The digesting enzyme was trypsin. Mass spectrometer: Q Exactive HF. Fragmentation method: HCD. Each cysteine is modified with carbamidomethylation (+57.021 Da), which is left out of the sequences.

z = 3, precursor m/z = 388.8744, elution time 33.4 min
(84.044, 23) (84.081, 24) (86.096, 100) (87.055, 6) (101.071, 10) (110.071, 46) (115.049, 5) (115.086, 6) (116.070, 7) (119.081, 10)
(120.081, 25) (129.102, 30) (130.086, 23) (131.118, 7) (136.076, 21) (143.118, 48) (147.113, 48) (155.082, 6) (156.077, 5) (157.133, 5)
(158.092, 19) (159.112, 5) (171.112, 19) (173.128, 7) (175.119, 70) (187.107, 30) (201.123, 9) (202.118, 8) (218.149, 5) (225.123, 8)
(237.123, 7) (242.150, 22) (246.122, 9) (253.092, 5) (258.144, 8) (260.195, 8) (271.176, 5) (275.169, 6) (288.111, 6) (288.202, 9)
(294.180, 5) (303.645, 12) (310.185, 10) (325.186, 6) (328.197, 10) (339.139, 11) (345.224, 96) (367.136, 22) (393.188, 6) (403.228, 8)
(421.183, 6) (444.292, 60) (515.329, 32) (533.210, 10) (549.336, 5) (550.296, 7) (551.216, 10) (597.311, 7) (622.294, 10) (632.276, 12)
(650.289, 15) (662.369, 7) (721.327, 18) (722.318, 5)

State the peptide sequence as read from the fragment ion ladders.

The precursor at m/z 388.8744 with charge 3+ has a neutral mass of 1163.601 Da.

We read the y series from the C-terminus, starting from water plus a proton (19.018):
y1 175.119: +156.101 = R
y2 288.202: +113.083 = L/I
y3 345.224: +57.022 = G
y4 444.292: +99.068 = V
y5 515.329: +71.037 = A
Taking the last y ion from MH+ leaves 649.28 = a gap of unknown composition

In the b series, reading runs from the N-terminus and begins at a proton (1.007):
b(n) 115.049: +114.042 = perhaps N, or G + G
b(n) 367.136: +252.087 = a gap consistent with D + H
b(n) 551.216: +184.080 = a gap consistent with P + S
b(n) 650.289: +99.073 = V
b(n) 721.327: +71.038 = A

Reading, N- to C-terminus: [114.042][252.087][184.080]VAVGLR (unresolved stretches are given as masses). Read L as L or I.

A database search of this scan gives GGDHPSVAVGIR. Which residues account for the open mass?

Gap 114.042 -> GG (114.043)
Gap 252.087 -> DH (252.086)
Gap 184.080 -> PS (184.085)
Total: 1163.605 Da calculated, 1163.601 Da from the precursor.

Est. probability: 99%
Labelled peaks:
mz,ion
86.096,Imm-L/I
345.224,y3
175.119,y1
444.292,y4
143.118,internal-VA-CO
110.071,Imm-H
515.329,y5
187.107,internal-SV
367.136,b4
158.092,y1-NH3
171.112,internal-VA
721.327,b8
650.289,b7
632.276,b7-H2O
339.139,a4
622.294,a7
551.216,b6
533.210,b6-H2O
328.197,y3-NH3
288.202,y2
258.144,internal-SVA
87.055,a2
115.049,b2
159.112,internal-SV-CO
271.176,y2-NH3
253.092,internal-DH